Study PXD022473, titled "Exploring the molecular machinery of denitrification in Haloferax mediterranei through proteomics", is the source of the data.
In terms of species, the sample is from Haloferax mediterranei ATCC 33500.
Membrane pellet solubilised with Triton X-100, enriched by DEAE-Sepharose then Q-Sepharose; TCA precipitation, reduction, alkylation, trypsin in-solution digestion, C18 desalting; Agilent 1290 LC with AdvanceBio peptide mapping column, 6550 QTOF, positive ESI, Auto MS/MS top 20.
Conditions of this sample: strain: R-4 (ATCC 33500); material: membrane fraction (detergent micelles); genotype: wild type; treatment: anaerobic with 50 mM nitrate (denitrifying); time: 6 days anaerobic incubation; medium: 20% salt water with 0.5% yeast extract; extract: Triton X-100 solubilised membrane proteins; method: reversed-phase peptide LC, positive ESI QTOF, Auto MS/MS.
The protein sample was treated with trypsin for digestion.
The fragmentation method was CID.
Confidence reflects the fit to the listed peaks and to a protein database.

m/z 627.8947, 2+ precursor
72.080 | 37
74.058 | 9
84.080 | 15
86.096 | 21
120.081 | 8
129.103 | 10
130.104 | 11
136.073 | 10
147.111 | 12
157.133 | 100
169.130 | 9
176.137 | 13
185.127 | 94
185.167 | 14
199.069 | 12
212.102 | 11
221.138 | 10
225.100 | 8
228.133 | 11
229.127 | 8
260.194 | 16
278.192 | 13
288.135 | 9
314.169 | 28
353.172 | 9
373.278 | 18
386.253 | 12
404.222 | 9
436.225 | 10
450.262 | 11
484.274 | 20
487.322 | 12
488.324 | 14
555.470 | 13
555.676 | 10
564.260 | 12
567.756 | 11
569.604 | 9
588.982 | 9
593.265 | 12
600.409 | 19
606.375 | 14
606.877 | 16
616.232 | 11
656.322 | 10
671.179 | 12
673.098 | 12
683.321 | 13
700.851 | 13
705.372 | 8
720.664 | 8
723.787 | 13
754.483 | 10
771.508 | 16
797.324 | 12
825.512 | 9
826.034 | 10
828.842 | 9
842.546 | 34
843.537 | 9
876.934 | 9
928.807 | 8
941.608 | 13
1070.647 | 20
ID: AIEVAK[Carbamyl]LNIIK
Conf.: 0.90
Formula: C57H103N15O16
Intensity explained: 53%
Cleavages seen: 9 of 10
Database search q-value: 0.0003
Precursor neutral mass: 1253.775 Da
Stretches of unproven order: A1-I2
Peak annotations: y1 = 147.111, y2 = 260.194, y3 = 373.278, y4 = 487.322, y5 = 600.409, y6 = 771.508, y6++ = 386.253, y7 = 842.546, y8 = 941.608, y9 = 1070.647, b2 = 185.127, b3 = 314.169, b5 = 484.274, y1-H2O = 129.103, y6-NH3 = 754.483, y7-NH3 = 825.512, a2 = 157.133, int(LN) = 228.133, immonium V = 72.080, immonium K-NH3 = 84.080, immonium L/I = 86.096